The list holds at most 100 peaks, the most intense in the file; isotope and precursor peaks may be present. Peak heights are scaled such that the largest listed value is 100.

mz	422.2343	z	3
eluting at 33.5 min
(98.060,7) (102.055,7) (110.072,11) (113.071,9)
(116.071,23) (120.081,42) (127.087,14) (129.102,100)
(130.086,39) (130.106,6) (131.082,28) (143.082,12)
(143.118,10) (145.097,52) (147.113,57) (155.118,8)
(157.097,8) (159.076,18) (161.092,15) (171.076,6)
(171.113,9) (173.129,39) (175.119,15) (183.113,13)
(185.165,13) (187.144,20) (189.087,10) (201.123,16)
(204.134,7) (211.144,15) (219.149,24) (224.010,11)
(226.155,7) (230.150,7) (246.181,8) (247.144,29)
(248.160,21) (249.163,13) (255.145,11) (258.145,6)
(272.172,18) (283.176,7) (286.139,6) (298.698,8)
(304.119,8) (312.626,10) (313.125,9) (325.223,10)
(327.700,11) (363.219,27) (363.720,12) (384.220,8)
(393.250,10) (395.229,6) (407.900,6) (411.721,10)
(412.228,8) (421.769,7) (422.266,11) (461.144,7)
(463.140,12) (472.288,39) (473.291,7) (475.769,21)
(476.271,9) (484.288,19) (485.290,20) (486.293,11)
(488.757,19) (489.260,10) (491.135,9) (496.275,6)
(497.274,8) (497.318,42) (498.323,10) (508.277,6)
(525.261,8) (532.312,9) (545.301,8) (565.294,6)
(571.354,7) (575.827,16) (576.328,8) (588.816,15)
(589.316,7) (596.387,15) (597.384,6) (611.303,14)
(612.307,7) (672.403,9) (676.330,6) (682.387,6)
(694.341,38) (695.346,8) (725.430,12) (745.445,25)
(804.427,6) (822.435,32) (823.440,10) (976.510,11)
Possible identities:
- (carb)-ASIKKGEDFVK [50%]
- ASIK(carb)KGEDFVK [40%]
These differ only in where the modification sits.
Species: Homo sapiens | Measured neutral mass: 1263.681 Da
Fragment annotation for the first candidate:
102.055  immonium E
120.081  immonium F
129.102  y1-H2O
130.086  y1-NH3
130.106  y1-H2O iso1
147.113  y1
246.181  y2
384.220  y10³⁺
393.250  y3
411.721  y7²⁺
475.769  y8²⁺
476.271  y8²⁺ iso1
508.277  y4
532.312  y9²⁺
571.354  b5
575.827  y10²⁺
576.328  y10²⁺ iso1
676.330  y6-H2O
694.341  y6
695.346  y6 iso1
804.427  y7-H2O
822.435  y7
823.440  y7 iso1

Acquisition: The biological material was derived from Homo sapiens. The sample: strain: SH-SY5Y; material: cells; genotype: stably expressing Tau minigene; treatment: GAPDH mRNA probe pull-down (control); extract: RNA antisense purification after UV crosslinking. The proteins had been digested by trypsin. Spectra were acquired by HCD fragmentation; the instrument was Q Exactive HF.